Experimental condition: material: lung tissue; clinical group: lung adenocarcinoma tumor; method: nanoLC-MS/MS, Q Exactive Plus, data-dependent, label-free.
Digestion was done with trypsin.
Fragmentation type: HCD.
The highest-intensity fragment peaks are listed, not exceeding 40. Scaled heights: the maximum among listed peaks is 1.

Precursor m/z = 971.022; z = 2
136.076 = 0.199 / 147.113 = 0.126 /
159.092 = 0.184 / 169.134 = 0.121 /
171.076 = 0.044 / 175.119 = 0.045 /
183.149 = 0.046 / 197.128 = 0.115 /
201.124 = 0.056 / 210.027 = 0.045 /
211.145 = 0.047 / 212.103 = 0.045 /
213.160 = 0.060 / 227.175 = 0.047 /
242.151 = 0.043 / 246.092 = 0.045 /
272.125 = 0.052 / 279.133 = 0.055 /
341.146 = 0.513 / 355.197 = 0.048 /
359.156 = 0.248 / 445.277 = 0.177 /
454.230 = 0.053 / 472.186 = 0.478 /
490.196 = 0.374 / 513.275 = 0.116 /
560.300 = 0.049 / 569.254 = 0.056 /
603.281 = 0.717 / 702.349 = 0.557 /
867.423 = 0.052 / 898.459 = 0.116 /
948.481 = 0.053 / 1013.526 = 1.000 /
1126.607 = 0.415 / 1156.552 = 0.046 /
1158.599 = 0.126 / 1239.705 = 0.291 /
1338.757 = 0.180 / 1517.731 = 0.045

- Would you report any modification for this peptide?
  Yes, it has carbamylation on the N-terminus.

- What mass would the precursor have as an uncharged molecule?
  First m/z − 1.00728, then × 2: 1940.029 Da.

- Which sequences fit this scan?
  {"[Carbamyl]-DLSMIVLLPNEIDGLQK": "99%"}

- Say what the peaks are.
  147.113 (y1) | 445.277 (y4) | 560.300 (y5) | 1013.526 (y9) | 1126.607 (y10) | 1239.705 (y11) | 1338.757 (y12) | 272.125 (b2) | 359.156 (b3) | 490.196 (b4) | 603.281 (b5) | 702.349 (b6) | 898.459 (y8-H2O) | 341.146 (b3-H2O) | 472.186 (b4-H2O) | 183.149 (int(LP-CO)) | 201.124 (int(LS)) | 211.145 (int(LP)) | 212.103 (int(PN)) | 213.160 (int(IV)) | 227.175 (int(LL)) | 242.151 (int(LQ)) | 454.230 (int(LPNE)) | 569.254 (int(PNEID))

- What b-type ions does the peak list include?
  b2, b3, b4, b5 and b6.